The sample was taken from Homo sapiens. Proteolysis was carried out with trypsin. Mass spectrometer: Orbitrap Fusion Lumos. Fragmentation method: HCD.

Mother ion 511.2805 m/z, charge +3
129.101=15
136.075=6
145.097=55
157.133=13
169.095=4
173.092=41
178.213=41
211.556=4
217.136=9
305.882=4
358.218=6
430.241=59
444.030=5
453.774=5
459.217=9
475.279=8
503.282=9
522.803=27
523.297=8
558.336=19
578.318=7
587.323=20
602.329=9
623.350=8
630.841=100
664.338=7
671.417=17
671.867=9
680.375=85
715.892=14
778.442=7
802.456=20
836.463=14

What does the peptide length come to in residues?
It contains 13 residues.

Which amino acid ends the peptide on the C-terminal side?
R (arginine).

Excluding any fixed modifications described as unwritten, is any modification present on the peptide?
Yes, record a diglycine remnant of ubiquitin on K6.

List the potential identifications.
TAVSEK[GG]MLKPTGR
Certainty: 0.99

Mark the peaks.
430.241 [y(4)], 558.336 [y(5)], 671.417 [y(6)], 802.456 [y(7)], 522.803 [y(8)²⁺], 587.323 [y(9)²⁺], 630.841 [y(10)²⁺], 680.375 [y(11)²⁺], 715.892 [y(12)²⁺], 173.092 [b(2)], 578.318 [y(9)-H2O²⁺], 671.867 [y(11)-NH3²⁺], 145.097 [a(2)], 459.217 [int SEK[GG]]

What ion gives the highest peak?
m/z 630.841 = y(10)²⁺; the last 10 residues (SEKMLKPTGR), charge 2+.